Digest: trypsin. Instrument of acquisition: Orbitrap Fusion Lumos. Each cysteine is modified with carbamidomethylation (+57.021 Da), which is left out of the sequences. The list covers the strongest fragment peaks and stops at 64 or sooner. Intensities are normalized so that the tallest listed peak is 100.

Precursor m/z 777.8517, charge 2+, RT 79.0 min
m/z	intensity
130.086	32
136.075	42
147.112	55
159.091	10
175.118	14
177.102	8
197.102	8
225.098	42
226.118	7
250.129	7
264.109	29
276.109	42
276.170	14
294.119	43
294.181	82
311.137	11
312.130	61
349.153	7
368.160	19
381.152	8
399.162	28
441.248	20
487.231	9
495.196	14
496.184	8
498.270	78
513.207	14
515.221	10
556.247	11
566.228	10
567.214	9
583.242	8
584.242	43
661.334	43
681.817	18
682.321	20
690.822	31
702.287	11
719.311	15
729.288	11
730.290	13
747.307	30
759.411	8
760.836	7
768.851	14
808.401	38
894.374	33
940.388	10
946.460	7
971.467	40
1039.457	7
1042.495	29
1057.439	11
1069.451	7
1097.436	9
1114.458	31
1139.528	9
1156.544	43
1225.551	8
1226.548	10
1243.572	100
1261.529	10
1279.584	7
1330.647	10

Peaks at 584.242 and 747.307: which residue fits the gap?
Taking the difference yields 163.065, in agreement with tyrosine (Y), residue mass 163.063.

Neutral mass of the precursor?
Using (m/z − 1.00728) × 2, the mass is 1553.689 Da.

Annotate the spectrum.
147.112: y1 +K, 294.181: y2 +F, 441.248: y3 +F, 498.270: y4 +G, 661.334: y5 +Y, 808.401: y6 +F, 971.467: y7 +Y, 1042.495: y8 +A, 1156.544: y9 +N, 1243.572: y10 +S, 690.822: y11^2 +H, 312.130: b3 +SSH, 399.162: b4 +S, 513.207: b5 +N, 584.242: b6 +A, 747.307: b7 +Y, 894.374: b8 +F, 1057.439: b9 +Y, 1114.458: b10 +G, 1261.529: b11 +F, 130.086: y1-17, 276.170: y2-18, 1139.528: y9-17, 1226.548: y10-17, 681.817: y11-18^2, 294.119: b3-18, 381.152: b4-18, 495.196: b5-18, 496.184: b5-17, 566.228: b6-18, 567.214: b6-17, 729.288: b7-18, 1097.436: b10-17, 556.247: a6, 719.311: a7, 768.851: precursor-18^2, 197.102: int SH-28, 225.098: int SH, 311.137: int YF, 349.153: int NAY, 368.160: int FYG, 136.075: imm(Y), 682.321: y11-18^2 13C

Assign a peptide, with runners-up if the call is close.
SSHSNAYFYGFFK
Reliability: 99%

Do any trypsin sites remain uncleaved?
No missed sites.

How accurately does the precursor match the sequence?
Since the calculated m/z is 777.8542, the error works out to -3.3 ppm.

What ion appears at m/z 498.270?
m/z 498.270 is identified as y4, representing the last 4 residues (GFFK), charge 1+.